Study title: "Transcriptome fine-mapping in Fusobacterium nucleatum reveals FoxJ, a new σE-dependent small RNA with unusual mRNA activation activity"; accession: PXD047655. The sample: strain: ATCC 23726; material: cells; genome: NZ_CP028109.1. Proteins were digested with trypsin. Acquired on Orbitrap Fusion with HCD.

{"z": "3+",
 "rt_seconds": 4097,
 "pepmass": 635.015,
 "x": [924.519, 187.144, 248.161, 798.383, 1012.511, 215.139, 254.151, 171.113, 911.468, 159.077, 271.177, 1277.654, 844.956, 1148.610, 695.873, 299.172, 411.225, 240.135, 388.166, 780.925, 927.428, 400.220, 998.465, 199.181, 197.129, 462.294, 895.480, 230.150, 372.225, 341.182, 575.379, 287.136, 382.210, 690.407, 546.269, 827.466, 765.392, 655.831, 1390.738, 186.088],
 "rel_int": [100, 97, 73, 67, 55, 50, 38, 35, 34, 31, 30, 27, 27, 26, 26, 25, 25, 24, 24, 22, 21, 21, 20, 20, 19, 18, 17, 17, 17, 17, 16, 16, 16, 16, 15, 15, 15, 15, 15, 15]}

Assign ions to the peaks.
  248.161 y2
  462.294 y4
  575.379 y5
  690.407 y6
  827.466 y7
  924.519 y8
  1148.610 y10
  1277.654 y11
  1390.738 y12
  695.873 y12²⁺
  780.925 y14²⁺
  844.956 y16²⁺
  895.480 y17²⁺
  215.139 b2
  400.220 b5
  230.150 y2-H2O
  197.129 b2-H2O
  254.151 b3-H2O
  382.210 b5-H2O
  655.831 b13-H2O²⁺
  187.144 a2
  372.225 a5
  171.113 internal GL
  186.088 internal GAG
  287.136 internal TGAG
  299.172 internal GAGL

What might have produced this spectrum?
{"ITGAGLIESHPHDITITK": 0.99}
Probably mixed in: GTVTIC[Carbamidomethyl]NIYTK/2 at m/z 635.33, with b2 159.077, y3 411.225, y6 798.383, y7 911.468, y8 1012.511